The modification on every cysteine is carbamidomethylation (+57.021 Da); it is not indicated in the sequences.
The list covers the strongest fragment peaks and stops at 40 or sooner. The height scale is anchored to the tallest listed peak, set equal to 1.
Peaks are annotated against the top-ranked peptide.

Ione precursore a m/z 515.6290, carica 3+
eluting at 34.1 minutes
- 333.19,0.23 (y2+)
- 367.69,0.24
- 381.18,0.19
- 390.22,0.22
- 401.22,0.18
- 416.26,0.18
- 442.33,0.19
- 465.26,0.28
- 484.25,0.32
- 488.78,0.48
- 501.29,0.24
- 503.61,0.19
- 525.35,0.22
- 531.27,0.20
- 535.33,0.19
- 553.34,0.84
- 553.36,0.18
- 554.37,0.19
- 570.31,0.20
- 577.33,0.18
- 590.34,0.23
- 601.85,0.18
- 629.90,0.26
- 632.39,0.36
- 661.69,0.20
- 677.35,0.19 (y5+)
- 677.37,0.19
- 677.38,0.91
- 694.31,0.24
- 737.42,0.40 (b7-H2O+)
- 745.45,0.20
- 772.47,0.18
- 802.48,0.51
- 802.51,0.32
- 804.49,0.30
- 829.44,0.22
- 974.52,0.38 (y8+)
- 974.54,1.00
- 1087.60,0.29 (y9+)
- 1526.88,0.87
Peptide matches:
1. EISKIPSLSEKWK (highly likely)
Mods: none | Chemical formula: C71H117N17O21 | Calculated monoisotopic mass: 1543.8610 Da | Error: +2.7 ppm | Bonds covered: 4 of 12 | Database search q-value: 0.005 | Source protein: Small ribosomal subunit protein uS14c (rps14, P56804) | Position in protein: 30-42 | Species: Arabidopsis thaliana | Observed mass: 1543.865 Da | Stretches of unproven order: E1-K4, P6-L8, S9-K11, W12-K13

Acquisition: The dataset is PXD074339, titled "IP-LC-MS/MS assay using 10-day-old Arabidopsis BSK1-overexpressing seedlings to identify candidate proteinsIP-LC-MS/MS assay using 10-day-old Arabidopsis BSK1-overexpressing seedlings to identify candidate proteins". The sample is from Arabidopsis thaliana. Enzyme: trypsin. Spectra from timsTOF Pro, fragmentation method CID.